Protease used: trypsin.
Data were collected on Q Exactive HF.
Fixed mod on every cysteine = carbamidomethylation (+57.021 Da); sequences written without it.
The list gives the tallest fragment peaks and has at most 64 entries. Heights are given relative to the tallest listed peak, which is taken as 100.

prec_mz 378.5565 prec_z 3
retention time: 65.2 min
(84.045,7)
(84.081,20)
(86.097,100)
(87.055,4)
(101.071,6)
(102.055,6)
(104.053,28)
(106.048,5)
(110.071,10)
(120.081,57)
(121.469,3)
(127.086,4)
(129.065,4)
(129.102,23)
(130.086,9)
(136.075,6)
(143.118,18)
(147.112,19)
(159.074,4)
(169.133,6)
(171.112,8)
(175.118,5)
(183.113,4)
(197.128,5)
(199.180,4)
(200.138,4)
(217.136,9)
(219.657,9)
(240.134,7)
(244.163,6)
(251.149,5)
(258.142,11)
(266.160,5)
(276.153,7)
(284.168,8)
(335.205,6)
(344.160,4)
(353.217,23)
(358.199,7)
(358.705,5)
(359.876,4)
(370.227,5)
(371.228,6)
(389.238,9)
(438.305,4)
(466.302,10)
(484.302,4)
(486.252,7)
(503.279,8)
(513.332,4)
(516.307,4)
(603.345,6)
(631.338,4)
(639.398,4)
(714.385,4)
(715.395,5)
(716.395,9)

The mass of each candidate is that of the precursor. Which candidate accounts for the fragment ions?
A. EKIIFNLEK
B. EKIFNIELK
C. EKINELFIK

The answer is A, EKIIFNLEK.

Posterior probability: 0.99
Assignments: 147.112: y(1), 276.153: y(2), 389.238: y(3), 503.279: y(4), 258.142: b(2), 371.228: b(3), 484.302: b(4), 129.102: y(1)-H2O, 130.086: y(1)-NH3, 486.252: y(4)-NH3, 240.134: b(2)-H2O, 353.217: b(3)-H2O, 466.302: b(4)-H2O, 102.055: a(1), 84.045: immonium E-H2O, 84.081: immonium K-NH3, 86.097: immonium L/I, 87.055: immonium N, 120.081: immonium F